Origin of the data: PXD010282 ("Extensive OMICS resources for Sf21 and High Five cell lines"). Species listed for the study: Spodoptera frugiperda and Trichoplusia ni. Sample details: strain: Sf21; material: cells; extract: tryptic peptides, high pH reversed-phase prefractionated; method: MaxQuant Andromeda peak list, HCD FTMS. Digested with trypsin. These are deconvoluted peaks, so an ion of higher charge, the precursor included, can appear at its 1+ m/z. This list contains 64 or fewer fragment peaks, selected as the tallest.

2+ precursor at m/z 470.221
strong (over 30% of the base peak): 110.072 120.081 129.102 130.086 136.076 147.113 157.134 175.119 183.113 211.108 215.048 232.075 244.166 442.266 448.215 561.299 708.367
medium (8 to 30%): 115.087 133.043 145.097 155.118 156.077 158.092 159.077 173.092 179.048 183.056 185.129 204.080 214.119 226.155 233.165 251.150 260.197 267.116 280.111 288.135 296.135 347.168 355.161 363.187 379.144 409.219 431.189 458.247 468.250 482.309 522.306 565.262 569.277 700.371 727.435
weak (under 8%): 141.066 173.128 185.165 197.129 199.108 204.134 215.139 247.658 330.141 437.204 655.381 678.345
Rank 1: AC(cam)FLTGDR [almost certain]
Modified residues: carbamidomethylation on C2; Molecular formula: C39H62N12O13S; Bonds covered: 5 of 7
Fragment ions:
- 175.119: y1
- 347.168: y3
- 448.215: y4
- 561.299: y5
- 708.367: y6
- 232.075: b2
- 379.144: b3
- 158.092: y1-NH3
- 330.141: y3-NH3
- 431.189: y4-NH3
- 204.080: a2
- 120.081: imm F
- 133.043: imm C(cam)